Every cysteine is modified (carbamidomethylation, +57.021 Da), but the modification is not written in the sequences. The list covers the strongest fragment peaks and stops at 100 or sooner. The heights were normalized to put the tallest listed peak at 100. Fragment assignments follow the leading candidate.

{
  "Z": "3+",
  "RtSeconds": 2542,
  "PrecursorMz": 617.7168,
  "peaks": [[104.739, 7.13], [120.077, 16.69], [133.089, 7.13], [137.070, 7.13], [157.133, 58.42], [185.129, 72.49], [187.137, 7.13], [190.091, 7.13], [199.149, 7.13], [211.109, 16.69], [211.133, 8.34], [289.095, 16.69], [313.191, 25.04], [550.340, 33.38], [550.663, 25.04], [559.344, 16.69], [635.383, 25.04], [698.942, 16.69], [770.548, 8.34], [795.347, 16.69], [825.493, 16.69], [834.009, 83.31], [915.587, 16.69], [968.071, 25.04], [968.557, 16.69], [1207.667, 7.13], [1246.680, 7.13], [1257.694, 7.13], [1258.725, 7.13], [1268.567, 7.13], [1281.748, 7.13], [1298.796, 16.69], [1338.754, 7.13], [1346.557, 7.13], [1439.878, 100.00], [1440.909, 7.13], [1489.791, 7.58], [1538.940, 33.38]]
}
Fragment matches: 1439.878 y13, 834.009 y15++, 185.129 b2, 157.133 a2, 1538.940 y14, 313.191 b3, 635.383 y11++, 825.493 y15-NH3++
First choice: ALQVGILLEELQGVLKK, 90%
Theoretical neutral mass: 1850.1241 Da; Intensity explained: 53%; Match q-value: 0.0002; Neutral mass: 1850.129 Da

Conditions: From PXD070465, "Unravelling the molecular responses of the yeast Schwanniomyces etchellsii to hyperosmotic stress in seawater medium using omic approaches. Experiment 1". Digestion protease: trypsin. Which instrument? TripleTOF 6600+.